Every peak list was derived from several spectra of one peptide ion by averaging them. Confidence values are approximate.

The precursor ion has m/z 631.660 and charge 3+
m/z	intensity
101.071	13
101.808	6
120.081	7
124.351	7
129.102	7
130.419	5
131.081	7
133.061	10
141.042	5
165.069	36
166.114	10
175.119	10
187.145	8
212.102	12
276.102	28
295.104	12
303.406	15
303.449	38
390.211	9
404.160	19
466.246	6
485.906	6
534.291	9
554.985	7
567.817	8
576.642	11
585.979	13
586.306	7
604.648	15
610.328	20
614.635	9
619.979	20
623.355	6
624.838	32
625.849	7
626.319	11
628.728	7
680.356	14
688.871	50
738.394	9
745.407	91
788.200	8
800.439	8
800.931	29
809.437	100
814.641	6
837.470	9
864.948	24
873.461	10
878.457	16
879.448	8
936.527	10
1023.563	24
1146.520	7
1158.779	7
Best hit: M(ox)QQLQNIIETAFERR
Confidence: 99%
Elemental formula: C80H133N25O26S; Cleavages seen: 9 of 14; Protein match: 2,3,4,5-tetrahydropyridine-2,6-dicarboxylate N-succinyltransferase (dapD, P0A9D8); Species: Escherichia coli; Residues the ladder does not order: I7-E9, T10-E13
Fragment annotation:
809.437: y(13)++
745.407: y(12)++
688.871: y(11)++
624.838: y(10)++
800.931: y(13)-NH3++
276.102: b(2)
864.948: y(14)-NH3++
610.328: precursor-CH4SO+++
404.160: b(3)
680.356: y(11)-NH3++
101.071: Q immonium
212.102: b(2)-CH4SO
175.119: y(1)
873.461: y(14)++
166.114: y(2)++
390.211: y(6)++
567.817: y(9)++
800.439: y(13)-H2O++
120.081: F immonium

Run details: Organism of origin: Escherichia coli. Fragmentation was done with HCD.